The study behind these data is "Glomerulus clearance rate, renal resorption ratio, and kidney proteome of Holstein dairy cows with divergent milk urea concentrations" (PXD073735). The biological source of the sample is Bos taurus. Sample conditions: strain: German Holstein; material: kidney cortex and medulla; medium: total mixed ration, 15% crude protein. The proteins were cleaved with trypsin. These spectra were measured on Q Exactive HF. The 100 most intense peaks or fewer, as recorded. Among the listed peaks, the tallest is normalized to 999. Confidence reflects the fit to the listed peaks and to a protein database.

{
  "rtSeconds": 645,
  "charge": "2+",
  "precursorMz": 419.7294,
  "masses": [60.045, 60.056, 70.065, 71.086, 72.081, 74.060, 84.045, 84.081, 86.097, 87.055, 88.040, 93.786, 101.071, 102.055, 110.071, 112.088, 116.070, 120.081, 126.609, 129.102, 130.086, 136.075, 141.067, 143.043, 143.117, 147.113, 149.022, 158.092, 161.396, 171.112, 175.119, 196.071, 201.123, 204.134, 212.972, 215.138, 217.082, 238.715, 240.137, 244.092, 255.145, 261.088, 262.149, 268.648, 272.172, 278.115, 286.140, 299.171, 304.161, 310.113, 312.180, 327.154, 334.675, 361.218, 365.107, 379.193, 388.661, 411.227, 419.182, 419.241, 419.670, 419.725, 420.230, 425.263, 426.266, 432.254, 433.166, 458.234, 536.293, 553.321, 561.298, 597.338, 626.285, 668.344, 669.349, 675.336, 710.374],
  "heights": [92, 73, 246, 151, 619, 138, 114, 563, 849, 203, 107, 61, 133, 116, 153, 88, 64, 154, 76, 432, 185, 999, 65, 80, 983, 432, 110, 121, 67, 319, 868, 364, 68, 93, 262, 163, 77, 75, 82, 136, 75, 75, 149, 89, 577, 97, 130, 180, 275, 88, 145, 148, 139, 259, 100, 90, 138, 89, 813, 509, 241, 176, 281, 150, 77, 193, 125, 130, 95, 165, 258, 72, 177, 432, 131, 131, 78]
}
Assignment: AVDQLHR, 98%
Mods: none; Calculated mass: 837.4457 Da; Intensity explained: 35%; Bonds covered: 5 of 6; Protein match: Nucleoprotein TPR (TPR, A0AAA9T4R9); Location: 382-388; Species: Bos taurus; Measured neutral mass: 837.444 Da
Fragment annotation: 72.081 -> imm(V), 84.045 -> imm(Q-NH3), 86.097 -> imm(L/I), 88.040 -> imm(D), 101.071 -> imm(Q), 110.071 -> imm(H), 112.088 -> imm(R-NH3), 143.117 -> a(2), 158.092 -> y(1)-NH3, 171.112 -> b(2), 175.119 -> y(1), 268.648 -> y(4)-NH3++, 286.140 -> b(3), 312.180 -> y(2), 334.675 -> y(5)++, 425.263 -> y(3), 426.266 -> y(3) isotope, 536.293 -> y(4)-NH3, 553.321 -> y(4), 668.344 -> y(5), 669.349 -> y(5) isotope